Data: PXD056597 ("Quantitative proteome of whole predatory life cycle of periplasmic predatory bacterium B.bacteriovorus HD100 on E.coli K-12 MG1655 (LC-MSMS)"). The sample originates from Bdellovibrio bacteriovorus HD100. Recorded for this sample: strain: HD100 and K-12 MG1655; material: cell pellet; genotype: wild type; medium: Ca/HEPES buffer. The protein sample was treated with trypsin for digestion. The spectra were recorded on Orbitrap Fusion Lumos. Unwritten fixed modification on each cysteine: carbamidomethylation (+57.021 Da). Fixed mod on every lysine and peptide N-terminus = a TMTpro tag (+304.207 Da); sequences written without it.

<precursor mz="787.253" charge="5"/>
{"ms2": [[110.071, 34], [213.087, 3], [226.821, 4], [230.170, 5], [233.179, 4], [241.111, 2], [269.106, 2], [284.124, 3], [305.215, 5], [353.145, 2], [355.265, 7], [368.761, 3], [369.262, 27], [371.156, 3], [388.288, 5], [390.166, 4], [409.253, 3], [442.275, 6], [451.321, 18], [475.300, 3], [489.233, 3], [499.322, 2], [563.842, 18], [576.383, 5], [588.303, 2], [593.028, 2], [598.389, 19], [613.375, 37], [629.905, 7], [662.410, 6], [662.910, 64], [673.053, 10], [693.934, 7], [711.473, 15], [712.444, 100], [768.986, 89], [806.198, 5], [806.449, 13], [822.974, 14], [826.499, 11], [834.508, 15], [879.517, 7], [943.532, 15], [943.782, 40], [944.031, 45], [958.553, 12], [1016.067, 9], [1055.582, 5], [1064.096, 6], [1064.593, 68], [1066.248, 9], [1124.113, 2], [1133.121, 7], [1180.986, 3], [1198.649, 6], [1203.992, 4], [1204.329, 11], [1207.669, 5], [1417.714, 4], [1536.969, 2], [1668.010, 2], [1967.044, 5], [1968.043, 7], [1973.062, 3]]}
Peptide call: KPYEVVVLMHPDASLEEQKDLFK
Chance of being right: 99%
Formula: C156[13C]28H295N33[15N]8O49S; Theoretical neutral mass: 3931.2275 Da; Matched intensity: 75%; Cleavages seen: 20 of 22; Source protein: Small ribosomal subunit protein bS6 (rpsF, Q6MRP3); Position in protein: 8-30; Measured neutral mass: 3931.229 Da; Order taken from the database: P2-Y3, A13-S14
Labelled peaks: 110.071: immonium H, 213.087: internal PD, 241.111: internal MH-28, 269.106: internal MH, 284.124: internal PDA, 305.215: tag ion, 369.262: b1^2+, 371.156: internal PDAS, 390.166: internal PYE, 451.321: y1, 489.233: internal PYEV, 499.322: b3^2+, 563.842: b4^2+, 588.303: internal PYEVV, 598.389: y2, 613.375: b5^2+, 629.905: y5^2+, 662.910: b6^2+, 673.053: b12^3+, 693.934: y6^2+, 711.473: y3, 712.444: b7^2+, 768.986: b8^2+, 806.449: b16^3+, 822.974: y8^2+, 826.499: y4, 834.508: b9^2+, 879.517: y9^2+, 958.553: y11^2+, 1016.067: y12^2+, 1055.582: y13-18^2+, 1064.593: y13^2+, 1124.113: y14-18^2+, 1133.121: y14^2+, 1198.649: y15^2+, 1536.969: b8, 1668.010: b9